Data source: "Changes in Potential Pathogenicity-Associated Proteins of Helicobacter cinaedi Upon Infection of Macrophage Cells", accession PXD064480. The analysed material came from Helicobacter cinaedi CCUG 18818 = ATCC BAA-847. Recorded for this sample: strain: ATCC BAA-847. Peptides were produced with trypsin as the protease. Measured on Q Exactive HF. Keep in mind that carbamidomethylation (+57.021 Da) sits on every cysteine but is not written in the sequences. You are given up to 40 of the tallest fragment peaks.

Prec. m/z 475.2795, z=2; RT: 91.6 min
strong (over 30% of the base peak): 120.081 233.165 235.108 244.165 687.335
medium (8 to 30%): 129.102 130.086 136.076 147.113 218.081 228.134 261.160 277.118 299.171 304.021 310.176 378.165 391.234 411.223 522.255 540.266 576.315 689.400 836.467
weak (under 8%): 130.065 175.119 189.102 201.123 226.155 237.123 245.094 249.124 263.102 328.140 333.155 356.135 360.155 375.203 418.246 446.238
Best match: IFLNAFPK
Conf.: 99%
Could also be: none close
PTMs: none
Chemical formula: C48H72N10O10
Share of listed intensity explained: 52%
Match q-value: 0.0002
Source protein: Uncharacterized protein (HCBAA847_1117, A0AAI8QH31)
Residues: 129-136
Measured neutral mass: 948.544 Da
Residues the ladder does not order: N4-A5
Ions assigned:
120.081: immonium F
129.102: y1-H2O+
130.086: y1-NH3+
147.113: y1+
226.155: y2-H2O+
228.134: internal LN
233.165: a2+
244.165: y2+
261.160: b2+
299.171: internal LNA
333.155: internal NAF
375.203: internal FLN
391.234: y3+
446.238: internal FLNA
576.315: y5+
689.400: y6+
836.467: y7+